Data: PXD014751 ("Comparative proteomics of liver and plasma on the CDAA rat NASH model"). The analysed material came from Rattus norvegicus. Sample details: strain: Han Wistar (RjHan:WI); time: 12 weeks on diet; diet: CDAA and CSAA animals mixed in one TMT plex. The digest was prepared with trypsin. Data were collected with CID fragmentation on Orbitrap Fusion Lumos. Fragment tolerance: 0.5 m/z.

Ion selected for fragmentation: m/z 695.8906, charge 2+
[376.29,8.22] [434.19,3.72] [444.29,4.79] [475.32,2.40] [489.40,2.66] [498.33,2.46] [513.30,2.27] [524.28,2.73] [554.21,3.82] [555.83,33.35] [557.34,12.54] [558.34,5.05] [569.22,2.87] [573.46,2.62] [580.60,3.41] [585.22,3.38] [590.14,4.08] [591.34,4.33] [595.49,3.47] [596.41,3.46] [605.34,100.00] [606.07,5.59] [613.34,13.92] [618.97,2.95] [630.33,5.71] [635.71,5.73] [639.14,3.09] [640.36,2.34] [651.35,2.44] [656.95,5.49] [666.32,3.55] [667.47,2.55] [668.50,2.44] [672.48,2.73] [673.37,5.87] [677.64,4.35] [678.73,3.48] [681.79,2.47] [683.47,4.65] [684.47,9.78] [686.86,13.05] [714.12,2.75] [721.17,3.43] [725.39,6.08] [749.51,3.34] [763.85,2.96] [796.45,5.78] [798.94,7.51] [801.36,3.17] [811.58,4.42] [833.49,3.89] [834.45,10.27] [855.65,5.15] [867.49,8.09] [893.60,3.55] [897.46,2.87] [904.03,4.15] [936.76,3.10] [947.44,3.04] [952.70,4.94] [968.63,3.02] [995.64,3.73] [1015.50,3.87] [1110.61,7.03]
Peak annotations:
y4 524.28
y6 +AA 666.32
y8 +PA 834.45
y9 +L 947.44
b2 +(+229.16)-TI 444.29
b3 +L 557.34
b5 +PA 725.39
b6 +A 796.45
b7 +A 867.49
b8 +Q 995.64
b9 +D 1110.61
parent-H2O++ 686.86
b3 13C 558.34
Match: (+229.16)-TILPAAAQDVY 99%
PTMs: a TMT 6/10/11-plex tag on the N-terminus; Elemental formula: C61[13C]4H104N13[15N]O19; Intensity explained: 20%; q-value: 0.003; Measured neutral mass: 1389.767 Da